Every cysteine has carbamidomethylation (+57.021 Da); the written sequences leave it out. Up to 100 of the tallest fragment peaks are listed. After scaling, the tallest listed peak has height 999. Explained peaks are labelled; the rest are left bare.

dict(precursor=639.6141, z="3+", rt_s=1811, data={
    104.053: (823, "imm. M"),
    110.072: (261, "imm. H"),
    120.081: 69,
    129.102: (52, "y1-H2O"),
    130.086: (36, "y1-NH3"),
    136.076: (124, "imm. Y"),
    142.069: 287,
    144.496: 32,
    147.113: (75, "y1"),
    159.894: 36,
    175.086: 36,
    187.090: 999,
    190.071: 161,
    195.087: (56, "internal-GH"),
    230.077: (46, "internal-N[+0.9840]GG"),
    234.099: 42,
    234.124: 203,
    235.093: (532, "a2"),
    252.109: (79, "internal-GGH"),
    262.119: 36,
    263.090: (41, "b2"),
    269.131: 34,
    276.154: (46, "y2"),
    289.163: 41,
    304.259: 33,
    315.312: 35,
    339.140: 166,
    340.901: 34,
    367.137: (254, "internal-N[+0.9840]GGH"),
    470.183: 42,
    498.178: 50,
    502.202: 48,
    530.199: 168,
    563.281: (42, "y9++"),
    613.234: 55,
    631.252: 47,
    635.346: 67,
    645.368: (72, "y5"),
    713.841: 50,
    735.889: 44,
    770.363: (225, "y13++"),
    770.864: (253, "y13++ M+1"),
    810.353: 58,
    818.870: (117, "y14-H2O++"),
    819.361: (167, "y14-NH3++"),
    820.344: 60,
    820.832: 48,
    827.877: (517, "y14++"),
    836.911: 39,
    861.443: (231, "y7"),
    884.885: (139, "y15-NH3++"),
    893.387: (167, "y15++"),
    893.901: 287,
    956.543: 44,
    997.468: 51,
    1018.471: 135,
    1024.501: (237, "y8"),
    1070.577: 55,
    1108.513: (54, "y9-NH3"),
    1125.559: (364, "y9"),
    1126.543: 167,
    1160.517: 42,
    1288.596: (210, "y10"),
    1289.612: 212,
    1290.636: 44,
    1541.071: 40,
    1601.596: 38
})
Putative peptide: MMN[+0.9840]GGHYTYSENRVEK
Chance of being right: 0.80
Measured neutral mass: 1915.820 Da

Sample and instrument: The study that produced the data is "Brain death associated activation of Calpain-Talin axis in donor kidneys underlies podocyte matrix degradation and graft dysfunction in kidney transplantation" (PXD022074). The sample was taken from Homo sapiens. Conditions of this sample: run type: fraction series; material: kidney cortex biopsy, pooled; fraction: gel slice 20. Enzyme: trypsin. Instrument | Q Exactive HF.